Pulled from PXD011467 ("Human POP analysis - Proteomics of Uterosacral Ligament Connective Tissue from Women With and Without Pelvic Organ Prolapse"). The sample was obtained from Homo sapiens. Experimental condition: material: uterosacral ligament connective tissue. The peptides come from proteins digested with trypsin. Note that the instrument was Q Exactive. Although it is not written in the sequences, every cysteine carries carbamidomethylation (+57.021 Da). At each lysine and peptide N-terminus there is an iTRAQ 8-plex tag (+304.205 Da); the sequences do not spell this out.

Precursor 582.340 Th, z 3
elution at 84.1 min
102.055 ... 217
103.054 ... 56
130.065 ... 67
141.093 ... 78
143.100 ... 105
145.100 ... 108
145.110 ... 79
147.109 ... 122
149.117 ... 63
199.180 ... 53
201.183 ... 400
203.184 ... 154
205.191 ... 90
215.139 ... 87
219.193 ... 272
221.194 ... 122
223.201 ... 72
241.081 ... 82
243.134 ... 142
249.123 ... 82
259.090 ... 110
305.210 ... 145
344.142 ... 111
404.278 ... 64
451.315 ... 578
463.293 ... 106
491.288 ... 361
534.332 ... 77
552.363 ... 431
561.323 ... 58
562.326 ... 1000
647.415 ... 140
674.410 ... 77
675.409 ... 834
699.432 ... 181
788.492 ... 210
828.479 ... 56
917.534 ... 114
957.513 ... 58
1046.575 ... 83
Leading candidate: WAIIEEFTK, confident, 99%
Modified residues: only the fixed ones | Formula: C69[13C]14H129N17[15N]2O21 | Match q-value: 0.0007 | Source protein: NADH-ubiquinone oxidoreductase chain 2 (MT-ND2, P03891) | Location: 264-272 | Species: Homo sapiens
Peak labels:
102.055 ... 217 [Imm-E]
103.054 ... 56 [unassigned]
130.065 ... 67 [unassigned]
141.093 ... 78 [unassigned]
143.100 ... 105 [unassigned]
145.100 ... 108 [unassigned]
145.110 ... 79 [unassigned]
147.109 ... 122 [unassigned]
149.117 ... 63 [unassigned]
199.180 ... 53 [unassigned]
201.183 ... 400 [unassigned]
203.184 ... 154 [unassigned]
205.191 ... 90 [unassigned]
215.139 ... 87 [int(IE-CO)]
219.193 ... 272 [unassigned]
221.194 ... 122 [unassigned]
223.201 ... 72 [unassigned]
241.081 ... 82 [int(EE-H2O)]
243.134 ... 142 [int(IE)]
249.123 ... 82 [int(FT)]
259.090 ... 110 [int(EE)]
305.210 ... 145 [cleaved tag]
344.142 ... 111 [unassigned]
404.278 ... 64 [unassigned]
451.315 ... 578 [y1]
463.293 ... 106 [a1]
491.288 ... 361 [b1]
534.332 ... 77 [a2]
552.363 ... 431 [y2]
561.323 ... 58 [unassigned]
562.326 ... 1000 [b2]
647.415 ... 140 [a3]
674.410 ... 77 [unassigned]
675.409 ... 834 [b3]
699.432 ... 181 [y3]
788.492 ... 210 [b4]
828.479 ... 56 [y4]
917.534 ... 114 [b5]
957.513 ... 58 [y5]
1046.575 ... 83 [b6]